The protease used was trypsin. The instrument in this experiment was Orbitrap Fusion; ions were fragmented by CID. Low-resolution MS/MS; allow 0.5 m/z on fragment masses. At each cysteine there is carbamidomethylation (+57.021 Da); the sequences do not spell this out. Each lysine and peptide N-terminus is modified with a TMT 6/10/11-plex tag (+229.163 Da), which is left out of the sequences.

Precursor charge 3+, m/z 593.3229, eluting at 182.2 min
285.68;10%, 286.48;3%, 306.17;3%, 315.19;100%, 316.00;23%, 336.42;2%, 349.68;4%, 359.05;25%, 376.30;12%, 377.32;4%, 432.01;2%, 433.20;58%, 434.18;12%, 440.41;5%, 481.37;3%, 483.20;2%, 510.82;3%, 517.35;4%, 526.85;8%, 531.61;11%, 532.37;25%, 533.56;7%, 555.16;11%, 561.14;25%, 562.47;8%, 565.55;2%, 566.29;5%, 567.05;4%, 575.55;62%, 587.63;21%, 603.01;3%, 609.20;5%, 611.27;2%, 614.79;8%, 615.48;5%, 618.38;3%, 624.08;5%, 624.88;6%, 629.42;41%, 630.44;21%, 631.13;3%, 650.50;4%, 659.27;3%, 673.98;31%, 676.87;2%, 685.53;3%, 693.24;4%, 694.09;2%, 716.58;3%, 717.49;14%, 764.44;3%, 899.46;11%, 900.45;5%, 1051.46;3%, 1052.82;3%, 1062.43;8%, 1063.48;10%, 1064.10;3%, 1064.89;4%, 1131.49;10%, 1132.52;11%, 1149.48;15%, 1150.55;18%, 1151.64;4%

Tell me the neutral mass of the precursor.
M = (m/z − 1.00728) × 3 = 1776.947 Da.

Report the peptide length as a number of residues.
11 amino acid residues.

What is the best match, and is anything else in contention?
FLS[+79.9663]LEYSPVGK [0.98]

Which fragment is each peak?
315.19 is y4 2+, 359.05 is y5 2+, 376.30 is y1, 433.20 is y2, 434.18 is y2 isotope, 440.41 is y6 2+, 531.61 is b6 2+, 532.37 is y3, 533.56 is y3 isotope, 566.29 is b7-H2O 2+, 575.55 is b7 2+, 587.63 is precursor-H2O 3+, 614.79 is b8-H2O 2+, 629.42 is y4, 630.44 is y4 isotope, 716.58 is y5, 899.46 is b5, 900.45 is b5 isotope, 1062.43 is b6, 1131.49 is b7-H2O, 1149.48 is b7